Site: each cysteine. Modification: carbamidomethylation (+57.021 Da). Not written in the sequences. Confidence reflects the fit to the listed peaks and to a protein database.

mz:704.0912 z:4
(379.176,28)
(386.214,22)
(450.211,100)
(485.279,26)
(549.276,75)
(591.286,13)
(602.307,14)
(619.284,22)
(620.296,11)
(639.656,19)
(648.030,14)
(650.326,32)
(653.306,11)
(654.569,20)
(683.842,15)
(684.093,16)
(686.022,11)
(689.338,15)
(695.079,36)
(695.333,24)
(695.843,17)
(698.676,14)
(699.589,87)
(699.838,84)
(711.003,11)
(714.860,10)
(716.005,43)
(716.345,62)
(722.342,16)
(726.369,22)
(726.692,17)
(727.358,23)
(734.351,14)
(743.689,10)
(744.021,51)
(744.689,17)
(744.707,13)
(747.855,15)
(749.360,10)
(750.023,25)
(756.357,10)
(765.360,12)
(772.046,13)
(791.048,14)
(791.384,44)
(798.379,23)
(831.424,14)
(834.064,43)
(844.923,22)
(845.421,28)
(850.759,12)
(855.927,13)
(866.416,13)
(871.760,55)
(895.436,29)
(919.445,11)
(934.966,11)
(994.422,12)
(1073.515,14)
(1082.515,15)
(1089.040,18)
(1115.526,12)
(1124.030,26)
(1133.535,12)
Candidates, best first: {"EALEGHPELELTHIHLNDDTVAGM(+15.99)R": "firm, 99%"}
Elemental formula: C119H189N35O42S | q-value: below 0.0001 | Order taken from the database: E8-L9, E10-L11, H13-L16, N17-D18, G23-R25
Identified fragments:
(379.176,28) y3
(386.214,22) y4-CH4SO
(450.211,100) y4
(485.279,26) y5-CH4SO
(549.276,75) y5
(591.286,13) n/a
(602.307,14) n/a
(619.284,22) b6-H2O
(620.296,11) n/a
(639.656,19) n/a
(648.030,14) n/a
(650.326,32) y6
(653.306,11) n/a
(654.569,20) n/a
(683.842,15) n/a
(684.093,16) n/a
(686.022,11) n/a
(689.338,15) n/a
(695.079,36) n/a
(695.333,24) n/a
(695.843,17) n/a
(698.676,14) n/a
(699.589,87) parent-H2O^4
(699.838,84) parent-NH3^4
(711.003,11) n/a
(714.860,10) n/a
(716.005,43) n/a
(716.345,62) b7-H2O
(722.342,16) n/a
(726.369,22) y19^3
(726.692,17) n/a
(727.358,23) n/a
(734.351,14) b7
(743.689,10) n/a
(744.021,51) n/a
(744.689,17) n/a
(744.707,13) n/a
(747.855,15) y13^2
(749.360,10) n/a
(750.023,25) n/a
(756.357,10) n/a
(765.360,12) y7
(772.046,13) y20^3
(791.048,14) y21^3
(791.384,44) n/a
(798.379,23) y14^2
(831.424,14) n/a
(834.064,43) y22^3
(844.923,22) b15-H2O^2
(845.421,28) b15-H2O^2 isotope
(850.759,12) n/a
(855.927,13) n/a
(866.416,13) n/a
(871.760,55) y23^3
(895.436,29) y24^3
(919.445,11) y16^2
(934.966,11) n/a
(994.422,12) y9
(1073.515,14) b19-H2O^2
(1082.515,15) b19^2
(1089.040,18) y19^2
(1115.526,12) n/a
(1124.030,26) b20-H2O^2
(1133.535,12) n/a

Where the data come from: The specimen is from Flavobacterium sp. F52. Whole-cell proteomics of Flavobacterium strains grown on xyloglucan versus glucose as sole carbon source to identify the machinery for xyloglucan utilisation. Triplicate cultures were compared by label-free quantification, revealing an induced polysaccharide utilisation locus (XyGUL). Experimental condition: strain: DSM2064 (UW101); material: whole cells; medium: minimal A medium with glucose. The sample was digested using trypsin. MS/MS acquired on Orbitrap Fusion.